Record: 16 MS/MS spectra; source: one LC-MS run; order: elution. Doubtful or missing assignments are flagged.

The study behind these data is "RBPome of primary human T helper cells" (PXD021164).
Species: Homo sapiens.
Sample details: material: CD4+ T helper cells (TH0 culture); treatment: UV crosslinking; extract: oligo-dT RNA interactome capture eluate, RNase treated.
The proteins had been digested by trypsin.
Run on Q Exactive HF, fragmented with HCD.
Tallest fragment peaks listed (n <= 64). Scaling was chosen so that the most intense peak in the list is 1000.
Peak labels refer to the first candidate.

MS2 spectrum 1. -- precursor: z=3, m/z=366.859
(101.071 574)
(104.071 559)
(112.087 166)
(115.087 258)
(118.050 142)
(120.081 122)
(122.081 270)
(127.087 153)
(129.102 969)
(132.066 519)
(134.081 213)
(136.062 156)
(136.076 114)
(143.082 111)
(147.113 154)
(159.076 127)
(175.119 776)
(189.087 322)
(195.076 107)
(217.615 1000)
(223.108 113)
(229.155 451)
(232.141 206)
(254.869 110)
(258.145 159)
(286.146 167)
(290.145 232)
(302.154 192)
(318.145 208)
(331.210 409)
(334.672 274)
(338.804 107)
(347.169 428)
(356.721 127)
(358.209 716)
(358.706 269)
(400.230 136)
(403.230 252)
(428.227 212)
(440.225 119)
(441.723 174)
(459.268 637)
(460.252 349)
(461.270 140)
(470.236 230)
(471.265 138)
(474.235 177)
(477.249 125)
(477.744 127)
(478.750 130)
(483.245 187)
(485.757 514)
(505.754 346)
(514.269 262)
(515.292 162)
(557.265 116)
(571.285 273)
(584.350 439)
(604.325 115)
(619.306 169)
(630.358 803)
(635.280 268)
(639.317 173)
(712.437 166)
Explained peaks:
175.119  y1
347.169  y2
460.252  y3
478.750  y7++
514.269  y8++
143.082  b2
428.227  b4
639.317  b6
557.265  y4-NH3
470.236  y7-NH3++
505.754  y8-NH3++
115.087  a2
400.230  a4
112.087  immonium R-NH3
Likeliest peptide: AAREPNID(cam)R [0.75] or something else [0.25]

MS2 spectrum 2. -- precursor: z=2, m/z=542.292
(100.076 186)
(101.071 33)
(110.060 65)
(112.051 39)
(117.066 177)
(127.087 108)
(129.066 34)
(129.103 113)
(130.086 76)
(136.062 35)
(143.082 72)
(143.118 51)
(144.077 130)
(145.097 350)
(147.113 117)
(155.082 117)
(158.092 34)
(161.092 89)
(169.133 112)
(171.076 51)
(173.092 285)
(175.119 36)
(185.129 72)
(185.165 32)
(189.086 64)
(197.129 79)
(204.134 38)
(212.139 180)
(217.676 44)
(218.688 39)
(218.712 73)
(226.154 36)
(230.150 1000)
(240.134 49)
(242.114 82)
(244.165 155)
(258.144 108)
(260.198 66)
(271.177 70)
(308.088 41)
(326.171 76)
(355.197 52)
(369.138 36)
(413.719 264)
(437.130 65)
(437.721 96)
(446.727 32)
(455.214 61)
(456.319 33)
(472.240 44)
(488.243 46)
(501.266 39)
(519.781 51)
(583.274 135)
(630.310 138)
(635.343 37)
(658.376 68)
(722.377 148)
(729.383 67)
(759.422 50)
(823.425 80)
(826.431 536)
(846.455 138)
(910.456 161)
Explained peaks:
147.113  y1
244.165  y2
501.266  y4
630.310  y5
729.383  y6
826.431  y7
413.719  y7++
258.144  b2
355.197  b3
129.103  y1-H2O
130.086  y1-NH3
226.154  y2-H2O
240.134  b2-H2O
117.066  a1
230.150  a2
326.171  internal PVE
455.214  internal PVEE
583.274  internal PVEEQ
101.071  immonium Q
Likeliest peptide: (cam)-SLPVEEQPK [0.35] or something else [0.65]

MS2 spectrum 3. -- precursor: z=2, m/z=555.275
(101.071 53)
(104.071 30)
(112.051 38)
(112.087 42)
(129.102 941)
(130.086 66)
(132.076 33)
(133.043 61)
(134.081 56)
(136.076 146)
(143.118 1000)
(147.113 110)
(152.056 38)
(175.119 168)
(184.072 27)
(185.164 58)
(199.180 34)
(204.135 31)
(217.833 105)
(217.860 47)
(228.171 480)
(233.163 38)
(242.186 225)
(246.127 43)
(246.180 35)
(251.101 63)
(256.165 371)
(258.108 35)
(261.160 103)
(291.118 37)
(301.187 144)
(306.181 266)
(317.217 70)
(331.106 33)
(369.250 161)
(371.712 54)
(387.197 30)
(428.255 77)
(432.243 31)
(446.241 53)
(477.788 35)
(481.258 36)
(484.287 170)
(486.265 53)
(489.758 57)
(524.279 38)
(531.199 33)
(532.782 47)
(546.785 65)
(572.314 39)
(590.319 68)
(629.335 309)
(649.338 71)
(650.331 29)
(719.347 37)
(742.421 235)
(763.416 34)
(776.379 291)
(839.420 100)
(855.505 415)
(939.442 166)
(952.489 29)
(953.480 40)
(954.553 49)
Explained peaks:
147.113  y1
246.180  y2
317.217  y3
432.243  y4
590.319  y6
719.347  y7
776.379  y8
939.442  y9
129.102  y1-H2O
130.086  y1-NH3
228.171  y2-H2O
143.118  a1
306.181  a2
258.108  internal ADA
136.076  immonium Y
Likeliest peptide: (cam)-IYGESADAVK [0.75] or something else [0.25]

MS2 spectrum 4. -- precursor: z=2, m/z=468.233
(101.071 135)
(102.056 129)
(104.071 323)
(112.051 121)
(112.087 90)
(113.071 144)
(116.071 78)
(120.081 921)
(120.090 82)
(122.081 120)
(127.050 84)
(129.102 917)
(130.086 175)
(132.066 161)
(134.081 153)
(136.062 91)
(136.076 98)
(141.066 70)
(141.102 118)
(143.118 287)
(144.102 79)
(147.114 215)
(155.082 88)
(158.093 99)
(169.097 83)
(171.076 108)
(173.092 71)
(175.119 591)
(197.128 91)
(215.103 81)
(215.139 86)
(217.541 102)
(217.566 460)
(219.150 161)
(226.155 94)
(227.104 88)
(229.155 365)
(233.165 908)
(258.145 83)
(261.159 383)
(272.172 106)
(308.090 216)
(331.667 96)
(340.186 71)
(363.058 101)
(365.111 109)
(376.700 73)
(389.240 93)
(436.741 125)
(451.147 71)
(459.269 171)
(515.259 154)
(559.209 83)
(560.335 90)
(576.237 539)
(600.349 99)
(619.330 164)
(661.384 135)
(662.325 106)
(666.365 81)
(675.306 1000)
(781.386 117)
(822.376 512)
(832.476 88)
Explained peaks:
175.119  y1
576.237  y4
675.306  y5
822.376  y6
261.159  b2
158.093  y1-NH3
559.209  y4-NH3
233.165  a2
112.087  immonium R-NH3
120.081  immonium F
Likeliest peptide: IFVND(cam)DR [0.35] or IFVNDD(cam)R [0.30] or something else [0.35]

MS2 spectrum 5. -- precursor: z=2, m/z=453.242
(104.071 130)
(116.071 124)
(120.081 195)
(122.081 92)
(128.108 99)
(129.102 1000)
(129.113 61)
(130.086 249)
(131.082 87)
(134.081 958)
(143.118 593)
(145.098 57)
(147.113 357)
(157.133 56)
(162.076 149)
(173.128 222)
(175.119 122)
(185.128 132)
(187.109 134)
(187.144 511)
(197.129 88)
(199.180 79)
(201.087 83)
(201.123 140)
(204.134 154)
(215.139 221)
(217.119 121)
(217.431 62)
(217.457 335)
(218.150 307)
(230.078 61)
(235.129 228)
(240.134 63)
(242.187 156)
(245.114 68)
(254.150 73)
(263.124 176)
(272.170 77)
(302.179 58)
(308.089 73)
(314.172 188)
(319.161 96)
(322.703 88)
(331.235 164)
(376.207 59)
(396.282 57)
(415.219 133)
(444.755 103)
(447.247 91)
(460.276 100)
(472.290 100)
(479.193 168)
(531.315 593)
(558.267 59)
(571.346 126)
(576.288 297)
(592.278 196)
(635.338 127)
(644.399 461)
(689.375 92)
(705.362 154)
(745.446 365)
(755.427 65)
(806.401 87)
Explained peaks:
147.113  y1
319.161  y2
479.193  y3
592.278  y4
705.362  y5
806.401  y6
201.123  b2
129.102  y1-H2O
130.086  y1-NH3
173.128  a2
Likeliest peptide: VTILC(cam)D(cam)K [0.40] or something else [0.60]

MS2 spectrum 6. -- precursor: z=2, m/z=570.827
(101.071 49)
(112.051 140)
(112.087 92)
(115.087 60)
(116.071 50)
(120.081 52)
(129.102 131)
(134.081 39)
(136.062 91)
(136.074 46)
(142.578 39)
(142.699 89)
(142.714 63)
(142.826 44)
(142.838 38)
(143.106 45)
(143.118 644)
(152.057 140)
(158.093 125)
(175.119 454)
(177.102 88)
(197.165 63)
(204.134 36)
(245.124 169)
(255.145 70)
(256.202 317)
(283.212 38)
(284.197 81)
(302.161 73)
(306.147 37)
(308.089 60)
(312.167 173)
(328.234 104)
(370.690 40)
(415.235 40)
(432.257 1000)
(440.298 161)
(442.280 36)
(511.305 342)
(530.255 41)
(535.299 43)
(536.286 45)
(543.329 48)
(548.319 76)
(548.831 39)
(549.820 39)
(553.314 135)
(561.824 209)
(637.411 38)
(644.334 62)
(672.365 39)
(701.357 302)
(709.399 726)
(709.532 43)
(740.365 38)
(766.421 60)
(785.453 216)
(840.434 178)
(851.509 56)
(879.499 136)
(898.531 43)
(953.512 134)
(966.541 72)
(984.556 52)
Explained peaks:
175.119  y1
432.257  y4
644.334  y6
701.357  y7
284.197  b2
440.298  b3
709.399  b6
766.421  b7
879.499  b8
966.541  b9
158.093  y1-NH3
245.124  y2-NH3
530.255  y5-NH3
840.434  y8-NH3
953.512  y9-NH3
143.118  a1
256.202  a2
851.509  a8
561.824  prec-H2O++
112.087  immonium R-NH3
Likeliest peptide: (cam)-ILRGPDGLSR [0.70] or something else [0.30]

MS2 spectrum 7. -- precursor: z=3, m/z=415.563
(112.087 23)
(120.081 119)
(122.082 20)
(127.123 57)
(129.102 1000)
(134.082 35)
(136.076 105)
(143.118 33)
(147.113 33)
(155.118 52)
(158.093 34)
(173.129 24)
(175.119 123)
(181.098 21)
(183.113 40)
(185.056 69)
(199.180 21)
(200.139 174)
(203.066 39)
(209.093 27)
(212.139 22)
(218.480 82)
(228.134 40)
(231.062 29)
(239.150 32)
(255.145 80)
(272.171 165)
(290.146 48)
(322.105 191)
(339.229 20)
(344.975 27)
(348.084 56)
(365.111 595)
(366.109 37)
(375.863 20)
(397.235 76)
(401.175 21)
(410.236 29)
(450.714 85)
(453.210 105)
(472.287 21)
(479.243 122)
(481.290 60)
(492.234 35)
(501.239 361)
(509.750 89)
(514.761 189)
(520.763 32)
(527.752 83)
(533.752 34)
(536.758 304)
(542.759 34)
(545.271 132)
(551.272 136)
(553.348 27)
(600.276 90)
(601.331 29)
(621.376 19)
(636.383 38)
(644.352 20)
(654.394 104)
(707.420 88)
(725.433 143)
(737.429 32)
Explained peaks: nothing assigned
Likeliest peptide: no peptide assigned

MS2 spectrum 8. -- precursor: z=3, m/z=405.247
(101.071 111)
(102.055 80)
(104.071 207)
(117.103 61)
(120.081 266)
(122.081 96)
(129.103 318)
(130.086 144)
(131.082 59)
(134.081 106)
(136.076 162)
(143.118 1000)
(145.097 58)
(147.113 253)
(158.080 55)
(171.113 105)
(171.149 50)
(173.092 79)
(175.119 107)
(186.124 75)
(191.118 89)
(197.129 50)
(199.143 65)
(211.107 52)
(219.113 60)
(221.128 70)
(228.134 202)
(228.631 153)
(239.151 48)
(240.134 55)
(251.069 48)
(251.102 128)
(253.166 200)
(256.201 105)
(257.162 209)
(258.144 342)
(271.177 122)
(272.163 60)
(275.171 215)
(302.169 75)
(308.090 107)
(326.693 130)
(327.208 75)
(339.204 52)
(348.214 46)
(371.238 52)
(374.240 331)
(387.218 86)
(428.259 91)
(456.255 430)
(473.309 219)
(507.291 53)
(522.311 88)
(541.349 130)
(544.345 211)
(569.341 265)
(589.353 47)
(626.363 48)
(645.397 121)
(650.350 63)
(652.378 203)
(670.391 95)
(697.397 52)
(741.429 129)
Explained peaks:
147.113  y1
275.171  y2
374.240  y3
473.309  y4
544.345  y5
645.397  y6
522.311  y9++
171.113  b1
327.208  b2
456.255  b3
228.631  b3++
569.341  b4
670.391  b5
741.429  b6
129.103  y1-H2O
130.086  y1-NH3
257.162  y2-H2O
258.144  y2-NH3
652.378  b5-H2O
326.693  b5-H2O++
143.118  a1
428.259  a3
541.349  a4
145.097  internal TA-CO
171.149  internal VV-CO
173.092  internal TA
199.143  internal VV
228.134  internal VQ
272.163  internal TAV
101.071  immonium Q
102.055  immonium E
Likeliest peptide: (cam)-IRELTAVVQK [0.85] or something else [0.15]

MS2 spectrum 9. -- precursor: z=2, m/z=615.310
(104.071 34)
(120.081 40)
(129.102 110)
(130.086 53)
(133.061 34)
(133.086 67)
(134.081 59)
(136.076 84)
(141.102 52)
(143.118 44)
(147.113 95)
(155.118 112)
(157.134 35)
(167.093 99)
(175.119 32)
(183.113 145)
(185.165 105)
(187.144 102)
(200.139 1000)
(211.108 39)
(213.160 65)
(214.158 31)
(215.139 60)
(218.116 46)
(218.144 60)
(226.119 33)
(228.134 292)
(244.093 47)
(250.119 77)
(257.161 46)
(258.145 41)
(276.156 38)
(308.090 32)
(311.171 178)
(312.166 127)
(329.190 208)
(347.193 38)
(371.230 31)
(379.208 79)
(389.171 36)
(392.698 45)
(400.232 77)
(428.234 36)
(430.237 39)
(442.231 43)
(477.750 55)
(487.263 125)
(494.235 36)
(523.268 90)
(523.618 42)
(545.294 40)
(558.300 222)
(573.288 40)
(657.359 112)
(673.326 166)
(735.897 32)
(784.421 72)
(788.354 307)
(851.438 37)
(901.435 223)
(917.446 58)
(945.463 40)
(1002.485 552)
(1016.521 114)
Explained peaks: nothing assigned
Likeliest peptide: no confident match

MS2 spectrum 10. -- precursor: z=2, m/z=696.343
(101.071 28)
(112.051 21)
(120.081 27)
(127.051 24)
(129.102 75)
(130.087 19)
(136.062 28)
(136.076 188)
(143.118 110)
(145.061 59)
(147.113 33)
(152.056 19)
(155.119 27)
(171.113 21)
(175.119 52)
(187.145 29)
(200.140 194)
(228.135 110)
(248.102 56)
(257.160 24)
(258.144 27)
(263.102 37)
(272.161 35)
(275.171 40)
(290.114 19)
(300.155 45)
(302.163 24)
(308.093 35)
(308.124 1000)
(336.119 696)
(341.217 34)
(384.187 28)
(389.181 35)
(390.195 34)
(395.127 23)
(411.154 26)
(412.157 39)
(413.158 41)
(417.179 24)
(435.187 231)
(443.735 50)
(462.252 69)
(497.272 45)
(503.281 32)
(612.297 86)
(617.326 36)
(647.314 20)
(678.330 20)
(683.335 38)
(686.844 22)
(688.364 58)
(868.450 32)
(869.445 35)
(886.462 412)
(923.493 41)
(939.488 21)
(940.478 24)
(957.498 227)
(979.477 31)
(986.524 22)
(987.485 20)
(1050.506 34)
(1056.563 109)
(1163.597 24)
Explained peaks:
147.113  y1
275.171  y2
390.195  y3
503.281  y4
617.326  y5
688.364  y6
886.462  y8
443.735  y8++
957.498  y9
1056.563  y10
336.119  b2
435.187  b3
129.102  y1-H2O
130.087  y1-NH3
257.160  y2-H2O
258.144  y2-NH3
868.450  y8-H2O
869.445  y8-NH3
939.488  y9-H2O
940.478  y9-NH3
417.179  b3-H2O
145.061  a1
308.124  a2
143.118  internal VA-CO
171.113  internal VA
200.140  internal NL-CO
228.135  internal NL
384.187  internal PTAN
497.272  internal PTANL
612.297  internal PTANLD
101.071  immonium Q
136.076  immonium Y
Likeliest peptide: (cam)-DYVAPTANLDQK [0.50] or D(cam)YVAPTANLDQK [0.20] or something else [0.30]

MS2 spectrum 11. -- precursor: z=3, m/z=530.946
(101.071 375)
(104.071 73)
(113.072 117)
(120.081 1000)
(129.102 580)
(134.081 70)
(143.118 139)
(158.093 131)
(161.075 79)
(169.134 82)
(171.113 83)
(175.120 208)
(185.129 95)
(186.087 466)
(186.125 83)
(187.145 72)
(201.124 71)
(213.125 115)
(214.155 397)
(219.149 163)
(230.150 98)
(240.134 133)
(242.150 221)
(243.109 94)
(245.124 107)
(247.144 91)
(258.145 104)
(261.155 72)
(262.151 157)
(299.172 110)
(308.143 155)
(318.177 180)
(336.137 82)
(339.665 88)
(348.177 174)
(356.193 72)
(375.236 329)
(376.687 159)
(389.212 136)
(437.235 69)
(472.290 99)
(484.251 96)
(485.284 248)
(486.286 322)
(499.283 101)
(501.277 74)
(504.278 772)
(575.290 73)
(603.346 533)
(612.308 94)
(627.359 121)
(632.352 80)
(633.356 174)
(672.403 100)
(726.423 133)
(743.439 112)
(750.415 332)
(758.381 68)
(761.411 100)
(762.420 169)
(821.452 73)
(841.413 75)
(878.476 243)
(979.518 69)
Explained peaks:
175.120  y1
262.151  y2
375.236  y3
504.278  y4
603.346  y5
750.415  y6
821.452  y7
878.476  y8
979.518  y9
242.150  b2
356.193  b3
484.251  b4
612.308  b5
841.413  b8
158.093  y1-NH3
245.124  y2-NH3
101.071  a1
214.155  a2
201.124  internal IS
219.149  internal FV-CO
243.109  internal NQ
247.144  internal FV
120.081  immonium F
Likeliest peptide: (cam)-AINQQTGAFVEISR [0.70] or something else [0.30]

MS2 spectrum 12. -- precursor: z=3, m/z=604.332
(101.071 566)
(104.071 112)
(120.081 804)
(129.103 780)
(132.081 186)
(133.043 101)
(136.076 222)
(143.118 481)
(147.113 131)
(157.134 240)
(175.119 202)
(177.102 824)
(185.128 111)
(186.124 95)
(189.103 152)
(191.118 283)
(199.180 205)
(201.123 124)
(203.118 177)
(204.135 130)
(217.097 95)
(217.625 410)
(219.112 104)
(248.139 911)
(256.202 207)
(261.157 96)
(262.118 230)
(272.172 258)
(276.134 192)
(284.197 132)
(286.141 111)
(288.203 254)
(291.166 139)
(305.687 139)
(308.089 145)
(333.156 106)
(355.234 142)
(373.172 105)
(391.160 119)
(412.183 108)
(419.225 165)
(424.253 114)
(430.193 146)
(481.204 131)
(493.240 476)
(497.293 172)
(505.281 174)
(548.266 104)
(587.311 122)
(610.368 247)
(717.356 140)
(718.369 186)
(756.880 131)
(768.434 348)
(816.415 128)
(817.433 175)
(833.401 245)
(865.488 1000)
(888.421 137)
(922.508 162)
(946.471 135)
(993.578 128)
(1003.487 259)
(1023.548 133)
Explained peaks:
175.119  y1
610.368  y6
305.687  y6++
768.434  y8
865.488  y9
993.578  y10
497.293  y10++
276.134  b2
333.156  b3
101.071  a1
248.139  a2
286.141  internal GID
373.172  internal SGID
120.081  immonium F
Likeliest peptide: (cam)-AFGSGIDIKPGTPPIAGR [0.20] or AFGSGID(cam)IKPGTPPIAGR [0.10] or something else [0.70]

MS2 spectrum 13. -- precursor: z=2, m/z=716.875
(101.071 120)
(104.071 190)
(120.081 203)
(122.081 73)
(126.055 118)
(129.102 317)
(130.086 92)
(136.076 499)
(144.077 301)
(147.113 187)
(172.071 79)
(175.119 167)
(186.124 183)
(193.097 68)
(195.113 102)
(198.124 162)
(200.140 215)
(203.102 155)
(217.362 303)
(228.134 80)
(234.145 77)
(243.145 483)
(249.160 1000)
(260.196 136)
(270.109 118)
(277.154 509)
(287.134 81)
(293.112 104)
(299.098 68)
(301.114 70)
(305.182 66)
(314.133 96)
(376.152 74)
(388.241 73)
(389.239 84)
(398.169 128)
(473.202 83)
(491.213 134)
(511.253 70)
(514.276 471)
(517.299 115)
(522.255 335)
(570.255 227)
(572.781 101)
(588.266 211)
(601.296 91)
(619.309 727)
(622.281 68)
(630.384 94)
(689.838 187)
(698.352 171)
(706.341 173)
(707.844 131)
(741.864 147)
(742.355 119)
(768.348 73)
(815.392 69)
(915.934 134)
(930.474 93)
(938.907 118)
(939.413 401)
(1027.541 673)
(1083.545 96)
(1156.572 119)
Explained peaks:
147.113  y1
260.196  y2
389.239  y3
517.299  y4
630.384  y5
1027.541  y8
514.276  y8++
1156.572  y9
277.154  b2
129.102  y1-H2O
130.086  y1-NH3
249.160  a2
398.169  internal PD(cam)Q
511.253  internal PD(cam)QL
768.348  internal PD(cam)QLQE
101.071  immonium Q
136.076  immonium Y
Likeliest peptide: LYEPD(cam)QLQELK [0.40] or something else [0.60]

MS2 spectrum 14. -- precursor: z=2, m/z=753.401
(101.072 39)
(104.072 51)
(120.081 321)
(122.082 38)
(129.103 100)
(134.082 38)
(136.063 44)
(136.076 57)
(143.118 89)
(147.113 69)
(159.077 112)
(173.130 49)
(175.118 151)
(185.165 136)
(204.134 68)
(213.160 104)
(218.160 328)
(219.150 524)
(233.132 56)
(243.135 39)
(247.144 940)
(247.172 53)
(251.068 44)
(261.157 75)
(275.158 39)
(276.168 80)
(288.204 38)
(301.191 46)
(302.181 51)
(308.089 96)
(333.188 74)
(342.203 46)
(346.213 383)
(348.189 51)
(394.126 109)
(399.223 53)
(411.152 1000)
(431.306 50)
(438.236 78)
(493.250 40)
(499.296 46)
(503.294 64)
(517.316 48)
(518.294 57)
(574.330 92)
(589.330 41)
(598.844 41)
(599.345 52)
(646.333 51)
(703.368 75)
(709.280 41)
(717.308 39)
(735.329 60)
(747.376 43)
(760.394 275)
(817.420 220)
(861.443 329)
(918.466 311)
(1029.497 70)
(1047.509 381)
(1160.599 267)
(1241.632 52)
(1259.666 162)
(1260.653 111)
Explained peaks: nothing assigned
Likeliest peptide: no reliable match

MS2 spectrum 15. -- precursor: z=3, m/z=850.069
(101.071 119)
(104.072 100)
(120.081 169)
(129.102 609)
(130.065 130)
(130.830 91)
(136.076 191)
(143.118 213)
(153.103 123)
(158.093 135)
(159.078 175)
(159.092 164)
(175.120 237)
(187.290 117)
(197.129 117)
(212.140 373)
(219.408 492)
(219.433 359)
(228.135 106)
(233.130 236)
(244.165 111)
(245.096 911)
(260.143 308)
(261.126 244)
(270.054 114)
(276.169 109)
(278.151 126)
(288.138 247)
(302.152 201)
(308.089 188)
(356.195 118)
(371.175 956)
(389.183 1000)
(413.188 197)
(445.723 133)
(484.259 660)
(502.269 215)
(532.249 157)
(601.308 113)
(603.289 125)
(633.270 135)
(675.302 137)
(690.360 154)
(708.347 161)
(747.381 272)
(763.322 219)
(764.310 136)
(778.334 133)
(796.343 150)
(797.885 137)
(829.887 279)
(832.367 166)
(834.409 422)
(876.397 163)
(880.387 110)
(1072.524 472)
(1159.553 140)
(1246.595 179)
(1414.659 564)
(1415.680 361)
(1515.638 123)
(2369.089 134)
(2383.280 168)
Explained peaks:
175.120  y1
532.249  y5
603.289  y6
763.322  y7
876.397  y8
1072.524  y10
1159.553  y11
1246.595  y12
1414.659  y14
829.887  y16++
288.138  b2
389.183  b3
502.269  b4
158.093  y1-NH3
797.885  y16-CH4SO++
371.175  b3-H2O
484.259  b4-H2O
129.102  a1
260.143  a2
159.078  internal AS
197.129  internal PV
233.130  internal PY-CO
245.096  internal PM(ox)
261.126  internal PY
413.188  internal PM(ox)PA
633.270  internal PYQPM(ox)
101.071  immonium Q
136.076  immonium Y
Likeliest peptide: (cam)-VMTIPYQPM(ox)PASSPVIC(cam)AGGQDR [0.70] or something else [0.30]

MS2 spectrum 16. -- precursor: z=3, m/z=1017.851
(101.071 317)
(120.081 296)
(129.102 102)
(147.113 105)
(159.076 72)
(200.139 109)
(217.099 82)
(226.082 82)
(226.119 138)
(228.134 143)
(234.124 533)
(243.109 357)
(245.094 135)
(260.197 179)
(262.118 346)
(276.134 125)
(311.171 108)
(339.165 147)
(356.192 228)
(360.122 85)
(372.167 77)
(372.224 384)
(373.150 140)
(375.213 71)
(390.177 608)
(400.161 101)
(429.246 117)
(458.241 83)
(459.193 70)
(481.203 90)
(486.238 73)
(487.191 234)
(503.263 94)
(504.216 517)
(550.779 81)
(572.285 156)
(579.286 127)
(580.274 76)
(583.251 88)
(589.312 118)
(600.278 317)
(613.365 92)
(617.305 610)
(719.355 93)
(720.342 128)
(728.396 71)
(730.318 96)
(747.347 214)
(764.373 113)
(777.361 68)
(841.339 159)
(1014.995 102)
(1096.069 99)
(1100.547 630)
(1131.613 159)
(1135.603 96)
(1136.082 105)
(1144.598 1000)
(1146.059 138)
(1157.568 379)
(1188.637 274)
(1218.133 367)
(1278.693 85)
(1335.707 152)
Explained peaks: nothing assigned
Likeliest peptide: unknown